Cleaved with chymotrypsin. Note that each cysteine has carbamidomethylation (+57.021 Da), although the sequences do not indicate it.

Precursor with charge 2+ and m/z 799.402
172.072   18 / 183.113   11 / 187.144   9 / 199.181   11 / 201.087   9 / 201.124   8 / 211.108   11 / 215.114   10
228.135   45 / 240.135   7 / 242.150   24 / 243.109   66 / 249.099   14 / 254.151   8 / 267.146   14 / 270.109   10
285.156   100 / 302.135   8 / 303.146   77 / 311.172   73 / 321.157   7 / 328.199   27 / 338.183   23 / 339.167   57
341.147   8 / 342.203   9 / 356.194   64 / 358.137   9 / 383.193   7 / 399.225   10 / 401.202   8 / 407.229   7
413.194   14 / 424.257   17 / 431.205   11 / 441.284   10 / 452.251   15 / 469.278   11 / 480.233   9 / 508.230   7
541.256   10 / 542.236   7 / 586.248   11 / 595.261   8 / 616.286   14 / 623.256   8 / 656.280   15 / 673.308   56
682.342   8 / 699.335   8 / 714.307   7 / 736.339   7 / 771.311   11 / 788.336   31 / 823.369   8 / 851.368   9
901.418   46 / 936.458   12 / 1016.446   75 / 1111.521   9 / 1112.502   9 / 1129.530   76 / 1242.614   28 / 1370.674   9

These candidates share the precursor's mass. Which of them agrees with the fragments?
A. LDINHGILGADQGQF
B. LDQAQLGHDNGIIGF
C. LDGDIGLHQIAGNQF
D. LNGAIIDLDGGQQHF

Final answer: D, LNGAIIDLDGGQQHF. Per candidate, the matched b and y ions number 1 for A, 0 for B, 0 for C and 14 for D.

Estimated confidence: very strong
Explained peaks: 303.146 (y2+), 431.205 (y3+), 616.286 (y5+), 673.308 (y6+), 788.336 (y7+), 901.418 (y8+), 1016.446 (y9+), 1129.530 (y10+), 1242.614 (y11+), 1370.674 (y13+), 228.135 (b2+), 285.156 (b3+), 356.194 (b4+), 469.278 (b5+), 413.194 (y3-H2O+), 541.256 (y4-H2O+), 542.236 (y4-NH3+), 656.280 (y6-NH3+), 771.311 (y7-NH3+), 1111.521 (y10-H2O+), 1112.502 (y10-NH3+), 211.108 (b2-NH3+), 267.146 (b3-H2O+), 338.183 (b4-H2O+), 339.167 (b4-NH3+), 452.251 (b5-NH3+), 328.199 (a4+), 441.284 (a5+), 172.072 (NG internal), 242.150 (GAI internal), 243.109 (NGA internal), 342.203 (IID internal), 358.137 (DGGQ internal)